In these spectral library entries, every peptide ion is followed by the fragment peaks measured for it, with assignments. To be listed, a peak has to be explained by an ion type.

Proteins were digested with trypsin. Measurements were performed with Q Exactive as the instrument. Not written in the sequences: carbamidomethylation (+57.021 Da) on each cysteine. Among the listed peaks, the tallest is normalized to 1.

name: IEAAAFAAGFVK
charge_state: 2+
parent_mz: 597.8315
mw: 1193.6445
mzs: [952.518,810.445,739.411,592.344,521.307,450.270,393.251,314.172,290.150,246.181,243.134,215.139,147.113,143.081,130.086,129.103,120.081,102.055]
intensities: [0.35,0.08,0.20,0.23,0.21,0.23,0.13,0.26,0.14,0.18,0.74,1.00,0.24,0.13,0.18,0.35,0.74,0.16]
ion: ["y10","y8","y7","y6","y5","y4","y3","b3","internal AAF","y2","b2","a2","y1","internal AA","y1-NH3","y1-H2O","imm. F","imm. E"]
Conf.: 99%

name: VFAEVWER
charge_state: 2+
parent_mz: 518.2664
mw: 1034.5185
mzs: [936.454,789.385,718.354,589.307,247.143,219.148,175.119,120.081,102.055]
intensities: [0.27,0.92,0.22,0.20,0.19,0.53,0.59,1.00,0.21]
ion: ["y7","y6","y5","y4","b2","a2","y1","imm. F","imm. E"]
Conf.: 99%

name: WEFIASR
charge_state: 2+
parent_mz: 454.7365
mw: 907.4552
mzs: [722.385,704.375,593.340,446.272,333.188,316.162,316.129,288.134,277.118,262.150,261.159,249.124,245.125,233.165,175.119,159.092,158.093,120.081,112.087,102.055]
intensities: [0.68,0.21,0.98,0.23,0.23,0.18,0.10,0.12,0.13,0.07,0.08,0.03,0.14,0.12,0.32,1.00,0.12,0.37,0.03,0.03]
ion: ["y6","y6-H2O","y5","y4","y3","y3-NH3","b2","a2","internal EF","y2","internal FI","internal EF-CO","y2-NH3","internal FI-CO","y1","imm. W","y1-NH3","imm. F","imm. R-NH3","imm. E"]
Conf.: 99%

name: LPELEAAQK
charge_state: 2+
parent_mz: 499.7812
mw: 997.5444
mzs: [885.460,788.414,771.396,770.405,659.376,611.302,546.287,540.266,469.232,417.246,372.175,354.167,346.209,340.187,314.172,275.171,271.141,258.145,257.161,243.133,227.103,225.124,215.139,211.144,201.087,199.108,183.150,147.113,130.087,129.103,102.056,101.071]
intensities: [1.00,0.64,0.05,0.12,0.59,0.12,0.29,0.12,0.18,0.35,0.05,0.07,0.20,0.30,0.11,0.17,0.06,0.27,0.16,0.16,0.75,0.07,0.11,0.12,0.10,0.62,0.16,0.28,0.19,0.51,0.13,0.15]
ion: ["y8","y7","y7-NH3","y7-H2O","y6","internal PELEAA","y5","internal PELEA","internal PELE","y4","internal ELE","internal ELE-H2O","y3","b3","internal LEA","y2","internal AAQ","y2-NH3","y2-H2O","internal EL","internal PE","internal EL-H2O","internal EL-CO","b2","internal EA","internal PE-CO","a2","y1","y1-NH3","y1-H2O","imm. E","imm. Q"]
Conf.: 99%